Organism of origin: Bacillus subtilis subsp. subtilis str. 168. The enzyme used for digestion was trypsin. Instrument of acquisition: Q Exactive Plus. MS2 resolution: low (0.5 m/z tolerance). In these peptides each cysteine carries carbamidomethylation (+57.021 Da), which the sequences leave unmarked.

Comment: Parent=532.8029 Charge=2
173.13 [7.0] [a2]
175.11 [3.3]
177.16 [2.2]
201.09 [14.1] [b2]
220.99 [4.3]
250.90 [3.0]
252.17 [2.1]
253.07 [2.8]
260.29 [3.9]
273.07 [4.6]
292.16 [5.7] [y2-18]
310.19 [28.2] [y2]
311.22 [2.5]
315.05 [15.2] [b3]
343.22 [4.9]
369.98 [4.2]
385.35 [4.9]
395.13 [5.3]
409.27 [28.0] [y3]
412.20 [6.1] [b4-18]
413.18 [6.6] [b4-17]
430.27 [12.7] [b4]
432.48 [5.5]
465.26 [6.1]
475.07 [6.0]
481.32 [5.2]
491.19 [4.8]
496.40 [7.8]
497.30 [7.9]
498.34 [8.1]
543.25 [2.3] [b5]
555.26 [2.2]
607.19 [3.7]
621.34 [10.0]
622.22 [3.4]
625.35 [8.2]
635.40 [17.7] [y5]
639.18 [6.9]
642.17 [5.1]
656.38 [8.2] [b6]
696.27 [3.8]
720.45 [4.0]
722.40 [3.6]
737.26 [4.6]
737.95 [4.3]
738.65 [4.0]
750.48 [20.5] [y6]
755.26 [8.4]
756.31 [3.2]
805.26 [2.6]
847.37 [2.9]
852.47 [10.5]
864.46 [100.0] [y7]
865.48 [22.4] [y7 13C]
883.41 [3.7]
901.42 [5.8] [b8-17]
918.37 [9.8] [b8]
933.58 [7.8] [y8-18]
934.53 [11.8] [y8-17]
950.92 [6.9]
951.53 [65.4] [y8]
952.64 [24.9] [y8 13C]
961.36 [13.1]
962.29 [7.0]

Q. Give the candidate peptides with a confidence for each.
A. ISNDLLVYK
Conf.: secure

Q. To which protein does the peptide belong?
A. SPbeta prophage-derived uncharacterized protein YosG (yosG, O31882), residues 43 to 51.

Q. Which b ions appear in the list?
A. b2, b3, b4, b5, b6 and b8.